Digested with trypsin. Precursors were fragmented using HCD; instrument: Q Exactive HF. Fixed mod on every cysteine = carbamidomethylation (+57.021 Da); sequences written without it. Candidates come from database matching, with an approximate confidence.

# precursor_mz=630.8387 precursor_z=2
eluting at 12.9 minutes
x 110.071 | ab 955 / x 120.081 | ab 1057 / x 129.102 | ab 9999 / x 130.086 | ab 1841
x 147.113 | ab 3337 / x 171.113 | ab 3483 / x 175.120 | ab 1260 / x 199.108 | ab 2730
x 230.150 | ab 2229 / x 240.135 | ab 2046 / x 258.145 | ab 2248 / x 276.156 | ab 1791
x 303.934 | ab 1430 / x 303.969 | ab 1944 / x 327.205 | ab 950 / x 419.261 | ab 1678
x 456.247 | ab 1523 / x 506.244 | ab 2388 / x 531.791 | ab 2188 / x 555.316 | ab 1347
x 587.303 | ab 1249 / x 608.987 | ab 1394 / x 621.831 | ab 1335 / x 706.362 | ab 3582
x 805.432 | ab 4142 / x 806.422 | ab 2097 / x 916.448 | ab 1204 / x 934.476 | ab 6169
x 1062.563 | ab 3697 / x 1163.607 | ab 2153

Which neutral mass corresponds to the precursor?
The calculation (m/z − 1.00728) × 2 returns 1259.663 Da.

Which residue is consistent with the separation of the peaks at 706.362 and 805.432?
Gap of 99.070 observed, consistent with residue mass 99.068 for valine (V).

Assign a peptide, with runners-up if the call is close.
PTKEVTVTEEK (confidence 99%)

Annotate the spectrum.
129.102 [y1-H2O]; 130.086 [y1-NH3]; 147.113 [y1]; 171.113 [a2]; 199.108 [b2]; 230.150 [internal-TK]; 258.145 [y2-H2O]; 276.156 [y2]; 327.205 [b3]; 456.247 [b4]; 506.244 [y4]; 531.791 [y9 2+]; 555.316 [b5]; 587.303 [y5-H2O]; 621.831 [p-H2O 2+]; 706.362 [y6]; 805.432 [y7]; 934.476 [y8]; 1062.563 [y9]; 1163.607 [y10]

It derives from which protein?
Titin (Ttn, A2ASS6), residues 10589 to 10599.

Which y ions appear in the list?
y1, y2, y4, y6, y7, y8, y9 and y10.